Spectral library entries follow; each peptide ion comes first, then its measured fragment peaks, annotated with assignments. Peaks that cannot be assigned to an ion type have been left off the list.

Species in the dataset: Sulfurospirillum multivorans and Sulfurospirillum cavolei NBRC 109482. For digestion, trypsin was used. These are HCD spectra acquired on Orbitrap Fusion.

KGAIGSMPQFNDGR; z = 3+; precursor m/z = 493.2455
<peaks>
870.453 (111) = b9
833.393 (445) = y7
736.340 (328) = y6
719.313 (328) = y6-NH3
645.341 (826) = b7
627.330 (162) = b7-H2O
608.281 (999) = y5
514.300 (453) = b6
496.289 (190) = b6-H2O
461.211 (381) = y4
417.199 (423) = y7²⁺
408.686 (309) = y7-NH3²⁺
347.168 (106) = y3
258.145 (164) = int(IGS)
257.161 (160) = b3
242.150 (175) = int(GAI)
232.141 (589) = y2
226.119 (363) = int(PQ)
198.124 (89) = int(PQ-CO)
</peaks>
Assignment confidence: secure

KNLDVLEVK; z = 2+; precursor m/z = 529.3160
<peaks>
929.532 (586) = y8
911.521 (90) = b8
815.489 (323) = y7
812.453 (275) = b7
795.425 (86) = b7-NH3
702.404 (237) = y6
683.410 (94) = b6
587.377 (166) = y5
570.327 (104) = b5
520.803 (293) = prec-NH3²⁺
488.308 (130) = y4
471.257 (78) = b4
457.229 (70) = int(DVLE)
442.230 (93) = int(NLDV)
375.224 (89) = y3
357.213 (101) = y3-H2O
343.161 (67) = int(NLD)
328.187 (66) = int(LDV)
246.181 (506) = y2
226.119 (125) = b2-NH3
147.113 (429) = y1
130.086 (199) = y1-NH3
129.102 (999) = y1-H2O
</peaks>
Assignment confidence: secure

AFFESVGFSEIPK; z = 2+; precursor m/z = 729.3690
<peaks>
1239.628 (234) = y11
1092.559 (320) = y10
963.516 (584) = y9
876.484 (242) = y8
777.415 (736) = y7
720.394 (117) = y6
573.325 (161) = y5
421.172 (127) = int(GFSE)
366.181 (193) = b3
364.150 (158) = int(FES)
357.250 (122) = y3
346.140 (165) = int(FES-H2O)
295.144 (85) = int(FF)
277.118 (406) = int(FE)
267.149 (96) = int(FF-CO)
249.123 (218) = int(FE-CO)
244.166 (999) = y2
226.155 (121) = y2-H2O
219.113 (603) = b2
191.118 (639) = a2
147.113 (138) = y1
129.102 (167) = y1-H2O
120.081 (806) = imm F
</peaks>
Assignment confidence: secure